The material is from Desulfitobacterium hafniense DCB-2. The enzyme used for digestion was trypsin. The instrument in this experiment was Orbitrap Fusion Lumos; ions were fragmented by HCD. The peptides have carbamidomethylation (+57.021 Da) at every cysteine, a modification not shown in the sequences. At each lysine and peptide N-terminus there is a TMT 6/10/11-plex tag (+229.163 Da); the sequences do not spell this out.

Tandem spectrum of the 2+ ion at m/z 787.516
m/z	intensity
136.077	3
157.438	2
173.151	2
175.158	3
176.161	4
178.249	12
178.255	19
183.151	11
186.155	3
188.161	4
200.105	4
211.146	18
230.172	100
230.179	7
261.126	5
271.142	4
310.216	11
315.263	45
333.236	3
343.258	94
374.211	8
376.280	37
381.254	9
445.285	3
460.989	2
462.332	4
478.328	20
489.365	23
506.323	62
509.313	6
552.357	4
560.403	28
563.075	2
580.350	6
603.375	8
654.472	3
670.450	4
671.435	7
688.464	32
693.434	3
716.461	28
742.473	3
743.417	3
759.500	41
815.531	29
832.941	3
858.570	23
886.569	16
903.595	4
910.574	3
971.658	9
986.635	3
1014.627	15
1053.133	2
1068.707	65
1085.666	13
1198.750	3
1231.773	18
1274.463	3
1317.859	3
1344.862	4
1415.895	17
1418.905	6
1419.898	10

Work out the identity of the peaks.
imm Y	136.077
int. PL-CO	183.151
int. AQ	200.105
int. PL	211.146
tag ion	230.172
int. YP	261.126
int. AQA	271.142
int. PLV	310.216
a1	315.263
b1	343.258
int. YPL	374.211
y1	376.280
int. PLVA	381.254
a2	478.328
y2	489.365
b2	506.323
int. PLVAQ	509.313
y3	560.403
int. PLVAQA	580.350
b3	603.375
y4-H2O	670.450
y4-NH3	671.435
y4	688.464
b4	716.461
y5-NH3	742.473
y5	759.500
b5	815.531
y6	858.570
b6	886.569
y7	971.658
a7	986.635
b7	1014.627
y8	1068.707
b8	1085.666
b9	1198.750
y9	1231.773

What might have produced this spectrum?
LYPLVAQAIK 99%

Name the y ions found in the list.
y1, y2, y3, y4, y5, y6, y7, y8 and y9.

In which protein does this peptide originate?
Arginase (Dhaf_0755, B8FW33), residues 79 to 88.